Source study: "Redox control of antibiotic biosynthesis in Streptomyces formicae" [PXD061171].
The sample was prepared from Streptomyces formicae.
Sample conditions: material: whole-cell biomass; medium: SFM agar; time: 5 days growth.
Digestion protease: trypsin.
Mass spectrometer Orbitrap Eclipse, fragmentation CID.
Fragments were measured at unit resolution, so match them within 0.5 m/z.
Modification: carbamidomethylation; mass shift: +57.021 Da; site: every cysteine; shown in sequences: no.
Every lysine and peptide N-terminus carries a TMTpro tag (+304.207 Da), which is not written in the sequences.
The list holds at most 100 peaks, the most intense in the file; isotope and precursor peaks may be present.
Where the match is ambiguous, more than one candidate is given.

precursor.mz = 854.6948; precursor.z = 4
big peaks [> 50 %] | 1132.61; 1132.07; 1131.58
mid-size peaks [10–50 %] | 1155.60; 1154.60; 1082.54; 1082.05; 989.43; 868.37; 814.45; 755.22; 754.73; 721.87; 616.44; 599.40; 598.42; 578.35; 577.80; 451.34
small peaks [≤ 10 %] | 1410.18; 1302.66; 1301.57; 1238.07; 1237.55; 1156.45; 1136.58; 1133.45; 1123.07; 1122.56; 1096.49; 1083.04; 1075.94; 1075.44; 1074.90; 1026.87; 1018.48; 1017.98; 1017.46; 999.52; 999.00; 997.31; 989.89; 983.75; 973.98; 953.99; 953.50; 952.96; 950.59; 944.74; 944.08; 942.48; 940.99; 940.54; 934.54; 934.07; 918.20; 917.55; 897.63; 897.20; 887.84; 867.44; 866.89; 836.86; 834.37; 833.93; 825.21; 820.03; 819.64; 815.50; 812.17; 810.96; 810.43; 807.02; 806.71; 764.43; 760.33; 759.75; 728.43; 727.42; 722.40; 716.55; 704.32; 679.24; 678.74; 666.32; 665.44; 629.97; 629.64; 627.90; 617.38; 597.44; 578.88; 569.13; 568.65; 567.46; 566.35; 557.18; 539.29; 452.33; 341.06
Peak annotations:
451.34	y1 +K
598.42	y2 +F
727.42	y3 +E
814.45	y4 +S
942.48	y6 +GA
1154.60	y8 +PD
577.80	y8++
917.55	b13++
1082.05	b16++ +AEE
1132.07	b17++ +V
1136.58	y8-H2O
452.33	y1 13C
599.40	y2 13C
728.43	y3 13C
815.50	y4 13C
1155.60	y8 13C
Leading candidate: LTVETCPHYLTLTAEEVPDGASEFK
Confidence in the match: 0.99
Modified residues: only the fixed ones; Elemental formula: C140[13C]14H241N31[15N]4O49S; Precursor mass error: -0.4 ppm; Bond coverage: 8 of 24; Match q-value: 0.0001; Protein: allantoinase (KY5_6613, A0A291QIU8); Position in protein: 262-286; Taxon: Streptomyces formicae; Neutral mass: 3414.750 Da